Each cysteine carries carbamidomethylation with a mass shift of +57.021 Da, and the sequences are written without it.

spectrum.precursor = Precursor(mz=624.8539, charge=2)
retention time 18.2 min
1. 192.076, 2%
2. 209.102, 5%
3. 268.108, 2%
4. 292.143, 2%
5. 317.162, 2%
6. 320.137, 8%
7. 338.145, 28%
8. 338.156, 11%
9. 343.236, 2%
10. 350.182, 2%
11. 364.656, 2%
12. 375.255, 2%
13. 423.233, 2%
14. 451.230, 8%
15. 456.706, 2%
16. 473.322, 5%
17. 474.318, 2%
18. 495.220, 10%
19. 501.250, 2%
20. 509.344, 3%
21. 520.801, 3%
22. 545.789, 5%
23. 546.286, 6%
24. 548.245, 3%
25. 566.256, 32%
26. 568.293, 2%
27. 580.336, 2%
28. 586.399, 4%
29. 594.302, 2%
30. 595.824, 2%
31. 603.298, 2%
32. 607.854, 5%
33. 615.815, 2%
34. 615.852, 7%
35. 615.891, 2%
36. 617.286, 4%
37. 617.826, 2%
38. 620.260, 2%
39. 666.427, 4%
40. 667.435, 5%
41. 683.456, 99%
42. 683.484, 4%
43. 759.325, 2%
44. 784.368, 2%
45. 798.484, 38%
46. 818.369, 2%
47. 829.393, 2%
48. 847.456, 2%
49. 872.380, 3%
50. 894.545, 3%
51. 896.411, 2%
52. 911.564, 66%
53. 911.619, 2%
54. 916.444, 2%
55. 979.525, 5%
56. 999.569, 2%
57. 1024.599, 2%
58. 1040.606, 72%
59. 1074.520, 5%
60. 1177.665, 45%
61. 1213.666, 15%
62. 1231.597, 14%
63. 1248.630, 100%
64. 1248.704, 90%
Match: AHELDPIVAKR [99%]
Modified residues: none
Chemical formula: C55H93N17O16
Calculated mass: 1247.6986 Da
Precursor error: -4.3 ppm
Intensity explained: 69%
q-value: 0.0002
From protein: Galactokinase (galK, P0A6T4)
Residues: 254-264
Organism: Escherichia coli
Fragment assignments:
m/z 473.32: y4
m/z 586.40: y5
m/z 683.46: y6
m/z 798.48: y7
m/z 911.56: y8
m/z 1040.61: y9
m/z 520.80: y9(2+)
m/z 1177.67: y10
m/z 209.10: b2
m/z 338.15: b3
m/z 451.23: b4
m/z 566.26: b5
m/z 666.43: y6-NH3
m/z 894.55: y8-NH3
m/z 580.34: y10-H2O(2+)
m/z 320.14: b3-H2O
m/z 548.25: b5-H2O
m/z 423.23: a4
m/z 615.85: precursor-H2O(2+)
m/z 1248.70: precursor
m/z 495.22: internal HELD
m/z 509.34: internal PIVAK

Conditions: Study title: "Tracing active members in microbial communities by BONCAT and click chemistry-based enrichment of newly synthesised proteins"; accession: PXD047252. The study covers Saccharomyces cerevisiae and Escherichia coli str. K-12 substr. W3110. Experimental condition: extract: newly synthesised protein eluate (amino acid-blocked streptavidin beads). Proteins were digested with trypsin. Acquired on Bruker Daltonics timsTOF series.